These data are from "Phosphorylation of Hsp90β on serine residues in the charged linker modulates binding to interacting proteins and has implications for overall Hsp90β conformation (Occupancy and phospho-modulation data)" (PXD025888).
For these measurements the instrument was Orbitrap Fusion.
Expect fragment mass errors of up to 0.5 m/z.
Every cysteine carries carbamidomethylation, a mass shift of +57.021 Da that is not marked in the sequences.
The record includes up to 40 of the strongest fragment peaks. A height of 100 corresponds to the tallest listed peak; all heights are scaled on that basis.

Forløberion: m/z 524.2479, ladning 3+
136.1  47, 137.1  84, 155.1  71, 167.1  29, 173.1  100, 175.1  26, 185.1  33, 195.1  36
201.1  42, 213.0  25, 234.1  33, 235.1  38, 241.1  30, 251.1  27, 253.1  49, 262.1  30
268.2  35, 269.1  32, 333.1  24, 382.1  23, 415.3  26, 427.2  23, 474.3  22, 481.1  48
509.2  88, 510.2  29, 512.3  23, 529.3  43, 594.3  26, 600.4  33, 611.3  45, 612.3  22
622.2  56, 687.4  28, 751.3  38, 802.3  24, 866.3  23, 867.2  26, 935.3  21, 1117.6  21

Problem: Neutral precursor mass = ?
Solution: Computed: 1569.722 Da. Method: (m/z − 1.00728) × 3.

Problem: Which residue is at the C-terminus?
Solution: Lysine, K.

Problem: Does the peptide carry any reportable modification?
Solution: Yep: a heavy SILAC label on K13.

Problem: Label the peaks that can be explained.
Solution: 509.2 = b4-H2O, 137.1 = y1-H2O, 155.1 = y1, 622.2 = b5-H2O, 529.3 = y4, 751.3 = b6-H2O, 268.2 = y2, 600.4 = y5, 241.1 = b2-H2O, 510.2 = b4-H2O 13C, 687.4 = y6, 251.1 = y2-NH3, 415.3 = y3, 802.3 = y7, 512.3 = y4-NH3, 866.3 = b7-H2O

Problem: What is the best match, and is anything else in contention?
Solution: EEMHLEDSANFIK(+8.01)
Estimated confidence: very high

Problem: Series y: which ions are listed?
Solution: y1, y2, y3, y4, y5, y6 and y7.

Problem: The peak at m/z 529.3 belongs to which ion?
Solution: Ion y4 is the peak at m/z 529.3: the last 4 residues (NFIK), charge 1+.